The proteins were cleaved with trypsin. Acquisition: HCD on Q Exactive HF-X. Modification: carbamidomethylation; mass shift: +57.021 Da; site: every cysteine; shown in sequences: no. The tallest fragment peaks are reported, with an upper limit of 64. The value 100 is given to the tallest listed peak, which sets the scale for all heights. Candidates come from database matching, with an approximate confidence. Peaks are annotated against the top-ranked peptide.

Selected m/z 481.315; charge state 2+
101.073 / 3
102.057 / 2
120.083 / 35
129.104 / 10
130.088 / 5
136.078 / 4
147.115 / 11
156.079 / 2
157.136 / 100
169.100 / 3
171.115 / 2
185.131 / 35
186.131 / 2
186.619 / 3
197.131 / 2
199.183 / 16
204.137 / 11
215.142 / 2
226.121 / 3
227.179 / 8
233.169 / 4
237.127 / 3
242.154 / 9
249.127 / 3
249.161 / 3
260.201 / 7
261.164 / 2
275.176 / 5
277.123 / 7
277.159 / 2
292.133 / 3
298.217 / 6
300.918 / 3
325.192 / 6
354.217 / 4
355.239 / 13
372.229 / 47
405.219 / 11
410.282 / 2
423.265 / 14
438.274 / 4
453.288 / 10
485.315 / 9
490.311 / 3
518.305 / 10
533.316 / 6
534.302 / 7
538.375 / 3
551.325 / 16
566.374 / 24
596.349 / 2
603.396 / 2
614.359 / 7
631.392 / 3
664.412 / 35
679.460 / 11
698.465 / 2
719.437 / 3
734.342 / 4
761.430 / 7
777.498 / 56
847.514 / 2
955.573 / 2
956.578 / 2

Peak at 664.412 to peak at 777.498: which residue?
Gap of 113.086 observed, consistent with residue mass 113.084 for leucine or isoleucine (L/I).

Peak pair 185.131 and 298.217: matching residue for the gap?
The interval measures 113.086 and matches leucine or isoleucine (L/I), residue mass 113.084.

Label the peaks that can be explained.
129.104 y1-H2O, 130.088 y1-NH3, 136.078 Y immonium, 147.115 y1, 157.136 a2, 171.115 int(LG), 185.131 b2, 199.183 int(IL-CO), 227.179 int(IL), 242.154 int(GLA), 298.217 b3, 355.239 int(AILG), 405.219 int(GLAY), 534.302 y5-NH3, 551.325 y5, 664.412 y6, 777.498 y7

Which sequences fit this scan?
IAILGLAYK - 90%

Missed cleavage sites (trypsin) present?
No site was missed.

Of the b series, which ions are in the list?
b2 and b3.